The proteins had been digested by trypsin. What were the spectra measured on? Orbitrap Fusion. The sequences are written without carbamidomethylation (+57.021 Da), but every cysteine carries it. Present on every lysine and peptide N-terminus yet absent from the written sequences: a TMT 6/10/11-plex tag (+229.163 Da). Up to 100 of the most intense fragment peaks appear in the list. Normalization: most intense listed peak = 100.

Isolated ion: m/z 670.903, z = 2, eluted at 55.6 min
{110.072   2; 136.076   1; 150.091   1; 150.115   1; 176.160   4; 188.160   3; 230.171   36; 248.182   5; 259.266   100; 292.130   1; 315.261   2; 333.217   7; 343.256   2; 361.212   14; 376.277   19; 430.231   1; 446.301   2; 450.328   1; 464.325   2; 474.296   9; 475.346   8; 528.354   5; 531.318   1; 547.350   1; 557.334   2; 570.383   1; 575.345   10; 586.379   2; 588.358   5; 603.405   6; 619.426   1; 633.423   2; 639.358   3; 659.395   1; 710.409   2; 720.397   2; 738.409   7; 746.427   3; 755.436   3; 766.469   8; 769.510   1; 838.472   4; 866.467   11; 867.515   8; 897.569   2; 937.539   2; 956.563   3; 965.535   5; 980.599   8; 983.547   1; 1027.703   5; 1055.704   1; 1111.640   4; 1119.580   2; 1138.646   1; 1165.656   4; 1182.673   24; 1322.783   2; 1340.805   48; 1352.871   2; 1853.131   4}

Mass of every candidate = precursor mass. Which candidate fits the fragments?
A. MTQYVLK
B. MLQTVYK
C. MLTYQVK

Candidate C: MLTYQVK. Matched b and y fragment ions: 4 for A, 6 for B and 12 for C.

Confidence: confident
Marked peaks:
  136.076 immonium Y
  230.171 cleaved tag
  333.217 a1
  361.212 b1
  376.277 y1
  446.301 a2
  474.296 b2
  475.346 y2
  547.350 a3
  557.334 b3-H2O
  575.345 b3
  586.379 y3-NH3
  603.405 y3
  710.409 a4
  720.397 b4-H2O
  738.409 b4
  766.469 y4
  838.472 a5
  866.467 b5
  867.515 y5
  937.539 a6
  965.535 b6
  980.599 y6
  1340.805 precursor